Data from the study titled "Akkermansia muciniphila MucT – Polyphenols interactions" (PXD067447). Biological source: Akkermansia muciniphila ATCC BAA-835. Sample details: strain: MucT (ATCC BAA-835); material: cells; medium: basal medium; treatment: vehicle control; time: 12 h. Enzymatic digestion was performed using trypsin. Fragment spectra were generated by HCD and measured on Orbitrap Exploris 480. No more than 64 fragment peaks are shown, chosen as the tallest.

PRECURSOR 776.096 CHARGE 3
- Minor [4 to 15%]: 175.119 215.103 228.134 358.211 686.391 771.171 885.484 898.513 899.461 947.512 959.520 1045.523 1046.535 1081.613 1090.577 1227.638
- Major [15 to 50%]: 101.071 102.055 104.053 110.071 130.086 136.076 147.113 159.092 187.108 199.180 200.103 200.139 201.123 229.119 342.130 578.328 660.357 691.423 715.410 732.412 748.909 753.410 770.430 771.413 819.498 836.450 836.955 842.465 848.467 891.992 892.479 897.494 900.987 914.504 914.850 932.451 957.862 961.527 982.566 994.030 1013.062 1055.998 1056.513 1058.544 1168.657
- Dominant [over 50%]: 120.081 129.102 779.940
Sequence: MGLNQMKEILSVYKLFQGVK
Confidence: 0.90
Modified residues: none | Molecular formula: C106H176N26O28S2 | Calculated monoisotopic mass: 2325.2589 Da | From protein: Uncharacterized protein (Amuc_0513, B2UNY1) | Neutral mass: 2325.266 Da
Fragment assignments: 101.071 is imm Q, 102.055 is imm E, 104.053 is imm M, 120.081 is imm F, 129.102 is y1-H2O, 130.086 is y1-NH3, 136.076 is imm Y, 147.113 is y1, 578.328 is y5, 691.423 is y6, 732.412 is y19^3, 770.430 is parent-NH3^3, 819.498 is y7, 932.451 is b8, 947.512 is y16-NH3^2, 982.566 is y8, 1013.062 is y17^2, 1045.523 is b9, 1046.535 is b9 isotope, 1090.577 is b19^2, 1168.657 is y10, 1227.638 is b11-H2O